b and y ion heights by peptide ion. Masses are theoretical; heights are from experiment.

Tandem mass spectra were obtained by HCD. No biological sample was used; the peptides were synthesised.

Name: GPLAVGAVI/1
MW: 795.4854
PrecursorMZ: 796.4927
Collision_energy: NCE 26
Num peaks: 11
155.081 2 b2
231.170 2 y2
268.166 10 b3
339.203 31 b4
359.229 1 y4
438.271 61 b5
458.297 17 y5
495.293 19 b6
529.334 7 y6
566.330 84 b7
665.398 100 b8

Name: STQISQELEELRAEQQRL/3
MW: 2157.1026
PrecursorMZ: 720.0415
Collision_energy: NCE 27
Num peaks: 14
132.102 11 y1
189.087 8 b2
317.146 19 b3
430.230 5 b4
507.296 5 y8++
571.817 3 y9++
636.339 11 y10++
692.881 17 y11++
744.400 4 y6
757.402 18 y12++
821.431 15 y13++
864.947 100 y14++
921.489 48 y15++
985.519 19 y16++

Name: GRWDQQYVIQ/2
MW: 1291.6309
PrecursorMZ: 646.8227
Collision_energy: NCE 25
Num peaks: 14
147.076 57 y1
260.160 58 y2
359.229 4 y3
386.180 2 b6++
467.712 24 b7++
515.236 5 b4
517.246 28 b8++
522.292 3 y4
573.788 7 b9++
643.295 4 b5
771.353 12 b6
934.417 31 b7
1033.485 100 b8
1146.569 63 b9

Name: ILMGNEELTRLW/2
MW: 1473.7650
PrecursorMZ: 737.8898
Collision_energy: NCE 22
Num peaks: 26
205.097 22 y1
227.175 70 b2
318.181 31 y2
358.216 11 b3
415.237 5 b4
474.282 26 y3
529.280 6 b5
559.285 1 y9++
575.330 32 y4
579.303 52 b10++
624.806 100 y10++
635.845 58 b11++
658.323 10 b6
681.348 26 y11++
688.414 23 y5
787.365 9 b7
817.457 28 y6
900.450 8 b8
946.499 16 y7
1001.497 6 b9
1060.542 16 y8
1117.564 59 y9
1157.598 26 b10
1248.604 73 y10
1270.682 18 b11
1361.688 4 y11

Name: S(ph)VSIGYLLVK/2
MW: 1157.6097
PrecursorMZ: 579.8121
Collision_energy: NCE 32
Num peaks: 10
147.113 33 y1
246.181 22 y2
267.074 10 b2
354.106 7 b3
359.265 11 y3
472.349 10 y4
635.413 6 y5
692.434 100 y6
805.518 18 y7
892.550 34 y8